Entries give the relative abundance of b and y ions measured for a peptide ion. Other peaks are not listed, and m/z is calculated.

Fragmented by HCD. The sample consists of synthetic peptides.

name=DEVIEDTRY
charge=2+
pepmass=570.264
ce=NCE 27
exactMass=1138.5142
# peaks
182.08 (33%)(y1) 245.08 (100%)(b2) 344.15 (45%)(b3) 398.70 (3%)(y6++) 439.23 (30%)(y3)
448.23 (4%)(y7++) 457.23 (3%)(b4) 554.26 (17%)(y4) 683.30 (66%)(y5) 796.38 (94%)(y6)
895.45 (36%)(y7) 958.45 (14%)(b8)

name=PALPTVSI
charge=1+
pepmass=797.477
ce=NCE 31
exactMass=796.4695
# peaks
169.10 (39%)(b2) 219.13 (15%)(y2) 282.18 (39%)(b3) 318.20 (11%)(y3) 379.23 (10%)(b4)
419.25 (11%)(y4) 480.28 (20%)(b5) 516.30 (100%)(y5) 579.35 (21%)(b6) 666.38 (11%)(b7)

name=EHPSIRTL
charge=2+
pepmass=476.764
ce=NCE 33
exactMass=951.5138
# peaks
132.10 (2%)(y1) 267.11 (33%)(b2) 343.71 (5%)(y6++) 389.25 (1%)(y3) 412.24 (4%)(y7++)
502.33 (2%)(y4) 589.37 (6%)(y5) 686.42 (100%)(y6)

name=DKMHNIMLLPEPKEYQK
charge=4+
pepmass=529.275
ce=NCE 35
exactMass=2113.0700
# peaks
147.11 (67%)(y1) 244.13 (7%)(b2) 256.62 (8%)(b4++) 275.17 (5%)(y2) 313.64 (66%)(b5++)
370.18 (32%)(b6++) 396.72 (76%)(y6++) 435.70 (20%)(b7++) 438.23 (11%)(y3) 461.24 (2%)(y7++)
492.24 (39%)(b8++) 509.76 (100%)(y8++) 512.23 (20%)(b4) 548.79 (16%)(b9++) 566.31 (28%)(y9++)
567.28 (16%)(y4) 597.31 (3%)(b10++) 622.85 (12%)(y10++) 626.27 (13%)(b5) 661.83 (2%)(b11++)
688.37 (14%)(y11++) 695.37 (9%)(y5) 739.36 (10%)(b6) 744.91 (2%)(y12++) 774.41 (4%)(b13++)
792.43 (44%)(y6) 870.40 (6%)(b7) 921.47 (5%)(y7) 983.48 (10%)(b8) 984.49 (6%)(b16++)
1018.52 (29%)(y8) 1096.56 (4%)(b9) 1131.60 (2%)(y9)

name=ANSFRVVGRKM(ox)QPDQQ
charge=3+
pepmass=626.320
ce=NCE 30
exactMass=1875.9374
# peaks
147.08 (100%)(y1) 186.09 (16%)(b2) 273.12 (3%)(b3) 275.14 (22%)(y2) 338.18 (3%)(b6++)
390.16 (1%)(y3) 487.21 (16%)(y4) 494.28 (4%)(b9++) 558.33 (5%)(b10++) 576.29 (4%)(b5)
631.84 (8%)(b11++) 675.36 (3%)(b6) 695.87 (32%)(b12++) 729.39 (2%)(y12++) 744.40 (5%)(b13++)
774.43 (3%)(b7) 801.91 (100%)(b14++) 802.92 (39%)(y13++) 846.44 (3%)(y14++) 865.94 (58%)(b15++)

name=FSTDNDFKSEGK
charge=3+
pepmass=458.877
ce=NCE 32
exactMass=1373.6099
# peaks
147.11 (23%)(y1) 204.13 (97%)(y2) 235.11 (30%)(b2) 274.66 (3%)(y5++) 333.18 (15%)(y3)
348.19 (22%)(y6++) 405.70 (7%)(y7++) 420.21 (100%)(y4) 451.18 (3%)(b4) 462.72 (42%)(y8++)
520.24 (47%)(y9++) 548.30 (51%)(y5) 570.76 (76%)(y10++) 614.28 (70%)(y11++) 680.25 (6%)(b6)
695.37 (63%)(y6) 810.40 (44%)(y7) 924.44 (53%)(y8) 1039.47 (45%)(y9)

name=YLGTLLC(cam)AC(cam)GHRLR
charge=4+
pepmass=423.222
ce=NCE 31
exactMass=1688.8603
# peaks
175.12 (8%)(y1) 277.15 (8%)(b2) 288.20 (3%)(y2) 291.19 (1%)(y4++) 319.70 (3%)(y5++)
334.18 (3%)(b3) 343.83 (2%)(y8+++) 399.71 (12%)(y6++) 435.22 (43%)(b4) 515.25 (100%)(y8++)
548.31 (4%)(b5) 571.79 (32%)(y9++) 628.33 (10%)(y10++) 638.38 (1%)(y5) 678.85 (2%)(y11++)
707.36 (7%)(y12++)

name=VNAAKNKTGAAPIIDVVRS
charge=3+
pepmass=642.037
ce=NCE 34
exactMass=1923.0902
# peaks
214.12 (39%)(b2) 262.15 (3%)(y2) 285.16 (22%)(b3) 356.19 (5%)(b4) 361.22 (6%)(y3)
449.77 (36%)(y8++) 460.29 (34%)(y4) 484.29 (1%)(b5) 485.29 (3%)(y9++) 513.79 (2%)(b11++)
562.31 (4%)(b12++) 575.31 (47%)(y5) 598.33 (5%)(b6) 618.86 (2%)(b13++) 663.89 (2%)(y13++)
688.40 (86%)(y6) 720.91 (3%)(y14++) 726.43 (2%)(b7) 732.91 (1%)(b15++) 784.96 (7%)(y15++)
801.48 (31%)(y7) 820.48 (7%)(y16++) 856.00 (7%)(y17++) 898.54 (100%)(y8) 913.02 (4%)(y18++)
955.53 (3%)(b10) 969.57 (12%)(y9) 1026.57 (11%)(b11) 1040.61 (4%)(y10) 1097.63 (15%)(y11)
1198.68 (11%)(y12) 1326.77 (2%)(y13) 1440.82 (1%)(y14)

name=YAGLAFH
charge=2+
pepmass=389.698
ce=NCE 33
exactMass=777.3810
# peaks
156.08 (100%)(y1) 235.11 (8%)(b2) 292.13 (4%)(b3) 303.15 (23%)(y2) 374.18 (10%)(y3)
487.27 (2%)(y4) 544.29 (10%)(y5) 615.32 (10%)(y6)

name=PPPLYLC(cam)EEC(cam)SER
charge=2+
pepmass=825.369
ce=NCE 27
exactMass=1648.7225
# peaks
175.12 (2%)(y1) 195.11 (5%)(b2) 405.25 (2%)(b4) 551.22 (2%)(y4) 568.31 (2%)(b5)
680.27 (2%)(y5) 681.40 (2%)(b6) 728.32 (22%)(y11++) 776.84 (100%)(y12++) 809.31 (2%)(y6)
969.34 (7%)(y7) 1082.42 (7%)(y8) 1245.49 (8%)(y9) 1358.57 (2%)(y10) 1455.62 (21%)(y11)
1552.68 (3%)(y12)